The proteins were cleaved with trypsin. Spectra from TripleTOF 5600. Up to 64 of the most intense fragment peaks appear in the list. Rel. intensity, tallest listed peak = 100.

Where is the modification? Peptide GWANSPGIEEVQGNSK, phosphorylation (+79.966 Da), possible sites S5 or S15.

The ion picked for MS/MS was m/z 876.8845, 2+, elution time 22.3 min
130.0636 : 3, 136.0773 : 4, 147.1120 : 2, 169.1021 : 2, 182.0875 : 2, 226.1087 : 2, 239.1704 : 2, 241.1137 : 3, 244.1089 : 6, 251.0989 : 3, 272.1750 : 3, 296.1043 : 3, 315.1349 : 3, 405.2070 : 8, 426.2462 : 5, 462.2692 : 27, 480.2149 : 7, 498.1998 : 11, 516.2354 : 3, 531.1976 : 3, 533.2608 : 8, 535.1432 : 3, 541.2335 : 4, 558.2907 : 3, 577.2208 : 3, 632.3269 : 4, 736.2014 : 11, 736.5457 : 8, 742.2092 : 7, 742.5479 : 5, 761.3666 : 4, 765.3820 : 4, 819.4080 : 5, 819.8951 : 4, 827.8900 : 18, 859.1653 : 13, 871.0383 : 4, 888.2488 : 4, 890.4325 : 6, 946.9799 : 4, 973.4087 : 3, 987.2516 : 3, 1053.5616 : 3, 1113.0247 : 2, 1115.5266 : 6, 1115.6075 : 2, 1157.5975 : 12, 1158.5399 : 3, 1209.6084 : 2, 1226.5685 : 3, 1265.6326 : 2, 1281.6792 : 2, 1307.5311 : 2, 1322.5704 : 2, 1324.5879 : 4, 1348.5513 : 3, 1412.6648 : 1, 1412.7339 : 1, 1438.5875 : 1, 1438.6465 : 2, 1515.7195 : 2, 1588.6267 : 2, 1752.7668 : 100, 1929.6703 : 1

The answer is S5, corresponding to GWANS(ph)PGIEEVQGNSK. Evidence: y4 at 405.2070, y5 at 533.2608 and y11 at 1157.5975. Fits S5. Does not fit S15.

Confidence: 0.99
Identified fragments: y1 at 147.1120, b2 at 244.1089, y4 at 405.2070, b5-H3PO4 at 498.1998, y5-NH3 at 516.2354, y5 at 533.2608, y6 at 632.3269, y7 at 761.3666, b8-H3PO4 at 765.3820, precursor-H3PO4^2 at 827.8900, y8 at 890.4325, y11 at 1157.5975, y12-NH3 at 1307.5311, y12 at 1324.5879, b12 at 1348.5513, y13 at 1438.6465, b15-H2O at 1588.6267